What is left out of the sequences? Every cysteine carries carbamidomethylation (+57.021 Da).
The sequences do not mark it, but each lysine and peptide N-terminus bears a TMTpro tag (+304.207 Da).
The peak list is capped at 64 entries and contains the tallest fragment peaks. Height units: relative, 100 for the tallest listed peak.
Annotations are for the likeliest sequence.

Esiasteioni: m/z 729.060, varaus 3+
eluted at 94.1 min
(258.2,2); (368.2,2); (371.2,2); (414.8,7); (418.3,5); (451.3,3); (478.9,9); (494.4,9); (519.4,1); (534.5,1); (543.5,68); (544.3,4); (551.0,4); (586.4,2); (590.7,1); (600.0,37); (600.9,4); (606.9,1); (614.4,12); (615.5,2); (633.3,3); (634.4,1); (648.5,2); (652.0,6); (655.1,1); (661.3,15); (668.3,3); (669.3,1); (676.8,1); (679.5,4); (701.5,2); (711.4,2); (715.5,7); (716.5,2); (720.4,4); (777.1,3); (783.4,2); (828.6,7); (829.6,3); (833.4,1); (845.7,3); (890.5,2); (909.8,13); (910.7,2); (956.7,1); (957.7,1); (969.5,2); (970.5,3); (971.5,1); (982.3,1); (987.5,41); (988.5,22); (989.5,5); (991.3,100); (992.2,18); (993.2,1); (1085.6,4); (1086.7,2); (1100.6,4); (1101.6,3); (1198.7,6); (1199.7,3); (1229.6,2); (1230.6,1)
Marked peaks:
418.3  b1
478.9  b6 2+
494.4  y8 2+
543.5  b7 2+
551.0  y9 2+
586.4  b3
600.0  b8 2+
633.3  y4
634.4  y4 isotope
679.5  y11 2+
715.5  b4
716.5  b4 isotope
720.4  y5
777.1  b12 2+
828.6  b5
829.6  b5 isotope
845.7  b13 2+
909.8  b14 2+
970.5  y8-NH3
971.5  y8-NH3 isotope
987.5  y8
988.5  y8 isotope
991.3  b15 2+
1085.6  b7
1086.7  b7 isotope
1100.6  y9
1101.6  y9 isotope
1198.7  b8
1199.7  b8 isotope
1229.6  y10
1230.6  y10 isotope
Rank 1: LPAELQELPGLSHQYW
Probability correct: 99%
Modifications: only the fixed ones
Molecular formula: C96[13C]7H154N22[15N]2O28
Theoretical neutral mass: 2184.1540 Da
Intensity explained: 77%
Bond coverage: 12 of 15
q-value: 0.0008
Taxon: Homo sapiens
Measured neutral mass: 2184.158 Da
Residues whose order the peaks leave open: P2-A3, P9-L11

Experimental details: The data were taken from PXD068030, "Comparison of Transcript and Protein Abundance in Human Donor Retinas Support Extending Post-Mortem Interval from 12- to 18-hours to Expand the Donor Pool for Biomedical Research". The specimen is from Homo sapiens. Recorded for this sample: material: retina (macular punch inferior to fovea); mixed in multiplex: post-mortem interval 12 h and 18 h, 7 donors; fraction: high pH fraction 29% acetonitrile. Proteins were digested with trypsin. Instrument: Orbitrap Eclipse (fragmentation by CID). Fragment masses are of low resolution, good to about 0.5 m/z.